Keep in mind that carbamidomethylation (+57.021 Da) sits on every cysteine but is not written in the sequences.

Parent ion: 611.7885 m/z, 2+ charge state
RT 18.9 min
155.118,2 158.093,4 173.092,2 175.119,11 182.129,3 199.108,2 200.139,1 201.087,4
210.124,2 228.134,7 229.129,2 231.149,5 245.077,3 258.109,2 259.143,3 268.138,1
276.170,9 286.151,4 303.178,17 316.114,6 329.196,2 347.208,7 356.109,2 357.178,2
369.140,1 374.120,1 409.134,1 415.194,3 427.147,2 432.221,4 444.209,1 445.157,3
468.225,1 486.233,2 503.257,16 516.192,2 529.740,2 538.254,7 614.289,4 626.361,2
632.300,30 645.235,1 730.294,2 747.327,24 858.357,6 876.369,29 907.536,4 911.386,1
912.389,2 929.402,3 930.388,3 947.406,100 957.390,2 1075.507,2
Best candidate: FKAEDEAEGAR - firm
Mods: none
Formula: C51H79N15O20
Theoretical neutral mass: 1221.5626 Da
Error: -0.1 ppm
Backbone bonds with an ion: 9 of 10
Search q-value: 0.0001
Taxon: Madurella mycetomatis
Peak labels: 175.12 [y1], 303.18 [y3], 432.22 [y4], 503.26 [y5], 632.30 [y6], 747.33 [y7], 876.37 [y8], 947.41 [y9], 1075.51 [y10], 538.25 [y10²⁺], 276.17 [b2], 347.21 [b3], 158.09 [y1-NH3], 229.13 [y2-NH3], 286.15 [y3-NH3], 415.19 [y4-NH3], 486.23 [y5-NH3], 614.29 [y6-H2O], 730.29 [y7-NH3], 858.36 [y8-H2O], 929.40 [y9-H2O], 930.39 [y9-NH3], 529.74 [y10-NH3²⁺], 259.14 [b2-NH3], 329.20 [b3-H2O], 173.09 [int. AE-CO], 200.14 [int. KA], 201.09 [int. AE], 245.08 [int. ED], 258.11 [int. AEG], 316.11 [int. AED], 356.11 [int. EDE-H2O], 374.12 [int. EDE], 444.21 [int. KAED], 445.16 [int. AEDE]

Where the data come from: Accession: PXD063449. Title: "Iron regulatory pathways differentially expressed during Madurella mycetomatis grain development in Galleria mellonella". The sample was taken from Madurella mycetomatis. Conditions of this sample: strain: MM55; material: mycelia; treatment: iron limitation; time: 7 days; medium: iron-deplete yeast nitrogen base with glucose and glutamine, pH 6.5; extract: SDS lysate, FASP tryptic digest. Protein digestion was performed with trypsin. Instrument: Q Exactive (fragmentation by HCD).